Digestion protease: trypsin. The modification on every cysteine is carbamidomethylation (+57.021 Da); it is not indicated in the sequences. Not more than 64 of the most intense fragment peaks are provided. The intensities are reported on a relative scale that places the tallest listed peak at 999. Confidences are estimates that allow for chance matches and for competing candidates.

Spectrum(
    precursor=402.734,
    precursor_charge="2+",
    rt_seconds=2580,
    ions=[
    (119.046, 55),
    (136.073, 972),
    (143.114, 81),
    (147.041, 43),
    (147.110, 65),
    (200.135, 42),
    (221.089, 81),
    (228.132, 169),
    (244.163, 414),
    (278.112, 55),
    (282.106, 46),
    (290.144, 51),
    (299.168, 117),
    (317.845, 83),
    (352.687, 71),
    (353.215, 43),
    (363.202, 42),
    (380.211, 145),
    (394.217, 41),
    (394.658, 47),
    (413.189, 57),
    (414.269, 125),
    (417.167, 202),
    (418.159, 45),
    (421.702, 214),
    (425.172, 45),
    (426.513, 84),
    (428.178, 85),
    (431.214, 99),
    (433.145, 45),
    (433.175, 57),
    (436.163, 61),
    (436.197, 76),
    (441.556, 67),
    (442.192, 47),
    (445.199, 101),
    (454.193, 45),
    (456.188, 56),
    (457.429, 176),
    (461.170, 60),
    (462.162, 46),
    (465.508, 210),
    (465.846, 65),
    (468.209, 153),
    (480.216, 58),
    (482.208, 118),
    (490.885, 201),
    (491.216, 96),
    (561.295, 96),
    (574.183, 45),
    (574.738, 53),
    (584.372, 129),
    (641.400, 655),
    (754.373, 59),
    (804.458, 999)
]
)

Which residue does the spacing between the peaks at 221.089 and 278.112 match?
A difference of 57.023 is observed; it matches glycine (G), residue mass 57.021.

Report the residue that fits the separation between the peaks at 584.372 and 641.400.
It works out to 57.028, which fits glycine (G) (residue mass 57.021).

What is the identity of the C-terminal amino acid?
K, lysine.

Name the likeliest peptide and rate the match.
1. YGGIAVPK, 0.99

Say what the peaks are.
804.458 is prec+, 136.073 is Y immonium, 641.400 is y7+, 244.163 is y2+, 228.132 is int(GGI), 584.372 is y6+, 414.269 is y4+, 299.168 is int(GGIA), 561.295 is b6+, 221.089 is b2+, 147.110 is y1+, 278.112 is b3+, 394.217 is prec-NH3++

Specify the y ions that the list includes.
y1, y2, y4, y6 and y7.

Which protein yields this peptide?
Small ribosomal subunit protein uS7 (rps7, A0A1N5SNB1), residues 113 to 120.

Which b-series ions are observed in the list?
b2, b3 and b6.